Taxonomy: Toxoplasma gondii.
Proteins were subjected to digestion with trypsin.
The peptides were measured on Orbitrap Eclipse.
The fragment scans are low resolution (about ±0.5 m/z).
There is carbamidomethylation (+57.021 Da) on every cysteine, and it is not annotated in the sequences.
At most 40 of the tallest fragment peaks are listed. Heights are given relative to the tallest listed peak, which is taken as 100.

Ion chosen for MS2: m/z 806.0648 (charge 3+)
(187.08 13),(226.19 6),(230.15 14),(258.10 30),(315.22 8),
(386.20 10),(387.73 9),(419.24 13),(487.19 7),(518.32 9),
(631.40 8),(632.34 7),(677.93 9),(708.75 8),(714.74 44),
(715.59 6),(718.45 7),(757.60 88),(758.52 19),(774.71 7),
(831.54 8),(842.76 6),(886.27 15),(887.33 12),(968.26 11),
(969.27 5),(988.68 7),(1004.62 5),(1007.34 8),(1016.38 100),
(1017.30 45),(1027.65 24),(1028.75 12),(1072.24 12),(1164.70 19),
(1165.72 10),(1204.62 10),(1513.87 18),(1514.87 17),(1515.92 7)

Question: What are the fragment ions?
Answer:
631.40	y6
718.45	y7
831.54	y8
1027.65	y10
1164.70	y11
708.75	y13 2+
1513.87	y14
757.60	y14 2+
842.76	y16 2+
886.27	y17 2+
1016.38	y19 2+
677.93	y19 3+
258.10	b2
386.20	b3
230.15	a2
1028.75	y10 isotope
1165.72	y11 isotope
1514.87	y14 isotope

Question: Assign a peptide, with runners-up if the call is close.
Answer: AWQPYSAVPHDHPVLSPSGTNR
Confidence: confident

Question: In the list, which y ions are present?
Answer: y6, y7, y8, y10, y11, y13, y14, y16, y17 and y19.

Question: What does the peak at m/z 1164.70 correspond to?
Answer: For m/z 1164.70, the assignment is y11: the last 11 residues (HPVLSPSGTNR), charge 1+.